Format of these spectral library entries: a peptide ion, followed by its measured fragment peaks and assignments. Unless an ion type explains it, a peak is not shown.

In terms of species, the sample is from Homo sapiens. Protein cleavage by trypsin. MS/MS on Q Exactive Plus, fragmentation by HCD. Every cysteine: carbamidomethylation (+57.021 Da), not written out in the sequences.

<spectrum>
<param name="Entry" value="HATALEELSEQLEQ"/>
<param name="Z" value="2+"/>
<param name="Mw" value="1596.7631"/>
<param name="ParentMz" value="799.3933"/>
<mz>129.066 130.050 147.076 181.108 183.113 185.128 199.071 201.124 209.104 215.139 217.082 242.151 243.134 258.109 276.119 310.150 312.157 330.165 345.142 363.179 371.193 381.188 466.277 494.271 623.315 734.347 752.358 865.444 934.465 952.474 1063.509 1081.516 1209.578</mz>
<y>27 88 100 13 11 14 13 22 53 22 30 9 17 83 12 14 22 19 14 17 11 29 16 33 52 15 92 49 19 16 15 11 22</y>
<assignment>"y1-H2O" "y1-NH3" "y1" "a2" "internal LS-H2O" "internal AL" "internal SE-H2O" "internal LS" "b2" "internal LE-CO" "internal SE" "internal QL" "internal LE" "y2-H2O" "y2" "b3" "internal ELS-H2O" "internal ELS" "internal SEQ" "b4-H2O" "y3-H2O" "b4" "a5" "b5" "b6" "b7-H2O" "b7" "b8" "b9-H2O" "b9" "b10-H2O" "b10" "b11"</assignment>
</spectrum>
Confidence: 0.99